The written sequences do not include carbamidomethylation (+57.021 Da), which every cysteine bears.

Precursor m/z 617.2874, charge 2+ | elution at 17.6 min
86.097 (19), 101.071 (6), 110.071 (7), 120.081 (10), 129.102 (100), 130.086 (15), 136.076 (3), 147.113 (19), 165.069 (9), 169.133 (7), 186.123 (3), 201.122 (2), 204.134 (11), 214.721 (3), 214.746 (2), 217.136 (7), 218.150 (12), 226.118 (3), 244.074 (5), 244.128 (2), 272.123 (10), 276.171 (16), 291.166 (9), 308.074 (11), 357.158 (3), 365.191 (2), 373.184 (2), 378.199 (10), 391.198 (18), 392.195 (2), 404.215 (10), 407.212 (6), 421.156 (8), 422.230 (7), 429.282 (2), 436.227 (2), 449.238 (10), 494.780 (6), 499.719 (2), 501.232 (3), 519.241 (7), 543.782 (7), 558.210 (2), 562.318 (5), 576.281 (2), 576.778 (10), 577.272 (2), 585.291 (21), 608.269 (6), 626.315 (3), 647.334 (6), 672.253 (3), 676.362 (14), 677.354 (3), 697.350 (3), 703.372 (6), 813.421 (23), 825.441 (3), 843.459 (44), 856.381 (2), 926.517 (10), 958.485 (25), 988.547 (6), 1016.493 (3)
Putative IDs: {"M[Oxidation]CLHNIASSGK": "very high"}
Modifications: oxidation on M1
Elemental formula: C49H84N16O17S2
Matched intensity: 53%
Bond coverage: 9 of 10
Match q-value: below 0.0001
Stretches of unproven order: M1-C2
Annotation:
* 86.097 = L/I immonium
* 110.071 = H immonium
* 129.102 = y1-H2O
* 130.086 = y1-NH3
* 147.113 = y1
* 186.123 = y2-H2O
* 204.134 = y2
* 244.074 = b2-CH4SO
* 291.166 = y3
* 308.074 = b2
* 357.158 = b3-CH4SO
* 365.191 = LHN internal
* 378.199 = y4
* 407.212 = y8++
* 421.156 = b3
* 436.227 = HNIA internal
* 449.238 = y5
* 558.210 = b4
* 562.318 = y6
* 585.291 = parent-CH4SO++
* 672.253 = b5
* 676.362 = y7
* 813.421 = y8
* 856.381 = b7
* 926.517 = y9
Probably mixed in: FKDPVKDGEAK, 2+, precursor 617.33. Ions: y2 218.150, b2 276.171, b3 391.198, y4 404.215, y5 519.241, y6 647.334, y8 843.459, y9 958.485

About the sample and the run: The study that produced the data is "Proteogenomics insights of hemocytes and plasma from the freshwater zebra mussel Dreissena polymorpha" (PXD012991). In terms of species, the sample is from Dreissena polymorpha. Cleaved with trypsin. MS/MS acquired on Q Exactive.